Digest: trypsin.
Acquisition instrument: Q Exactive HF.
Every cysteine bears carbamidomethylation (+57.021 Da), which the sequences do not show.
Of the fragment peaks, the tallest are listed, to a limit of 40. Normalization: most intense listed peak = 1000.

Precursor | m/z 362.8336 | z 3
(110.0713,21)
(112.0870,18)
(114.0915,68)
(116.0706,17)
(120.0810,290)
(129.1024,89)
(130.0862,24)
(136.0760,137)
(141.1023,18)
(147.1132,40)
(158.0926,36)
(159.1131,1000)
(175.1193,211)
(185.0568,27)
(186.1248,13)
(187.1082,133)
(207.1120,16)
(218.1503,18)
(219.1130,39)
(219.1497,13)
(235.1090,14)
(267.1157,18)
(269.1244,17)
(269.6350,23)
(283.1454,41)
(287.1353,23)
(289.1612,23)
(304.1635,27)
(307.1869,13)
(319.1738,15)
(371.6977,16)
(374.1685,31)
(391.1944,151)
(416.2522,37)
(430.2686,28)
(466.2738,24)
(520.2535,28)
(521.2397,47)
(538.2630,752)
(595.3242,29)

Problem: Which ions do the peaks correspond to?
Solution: 120.0810 (immonium F) | 175.1193 (y1) | 136.0760 (immonium Y) | 158.0926 (y1-NH3) | 595.3242 (y4) | 466.2738 (y3) | 289.1612 (y4-H2O++) | 112.0870 (immonium R-NH3) | 371.6977 (y5++)

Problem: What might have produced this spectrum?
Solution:
  DDGGFEYKR, firm

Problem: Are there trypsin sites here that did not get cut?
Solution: 1, located after K8.

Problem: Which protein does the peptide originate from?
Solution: Coatomer subunit gamma-2 (COPG2, Q9UBF2), residues 407 to 415.

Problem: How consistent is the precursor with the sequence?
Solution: +1.1 ppm, based on a calculated m/z of 362.8332.

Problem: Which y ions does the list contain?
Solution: y1, y3, y4 and y5.